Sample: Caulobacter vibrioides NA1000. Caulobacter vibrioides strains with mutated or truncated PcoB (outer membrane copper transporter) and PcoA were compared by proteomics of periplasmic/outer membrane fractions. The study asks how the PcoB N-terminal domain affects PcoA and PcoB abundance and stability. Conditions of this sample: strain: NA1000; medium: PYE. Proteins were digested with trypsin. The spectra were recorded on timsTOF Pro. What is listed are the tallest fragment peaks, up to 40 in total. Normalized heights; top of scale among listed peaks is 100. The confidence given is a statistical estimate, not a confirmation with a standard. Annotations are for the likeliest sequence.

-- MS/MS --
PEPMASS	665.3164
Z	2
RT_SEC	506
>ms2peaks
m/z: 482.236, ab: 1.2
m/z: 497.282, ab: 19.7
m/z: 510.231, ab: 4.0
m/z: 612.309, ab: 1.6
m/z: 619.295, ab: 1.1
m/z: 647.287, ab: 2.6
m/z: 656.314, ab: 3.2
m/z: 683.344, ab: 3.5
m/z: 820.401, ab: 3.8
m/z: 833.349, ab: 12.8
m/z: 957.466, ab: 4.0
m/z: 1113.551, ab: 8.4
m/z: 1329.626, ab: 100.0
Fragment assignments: 497.282 is y5+, 612.309 is y6+, 683.344 is y7+, 820.401 is y8+, 957.466 is y9+, 1113.551 is y11+, 510.231 is b5+, 647.287 is b6+, 833.349 is b8+, 482.236 is a5+, 619.295 is a6+, 656.314 is p-H2O++, 1329.626 is p+
Match: TN[+0.9840]GVHHADPAPGR
Probability correct: 95%
Modified residues: deamidation on N2 | Precursor error: -2.9 ppm | Measured neutral mass: 1328.618 Da | Order taken from the database: T1-N2, G3-V4, P9-R13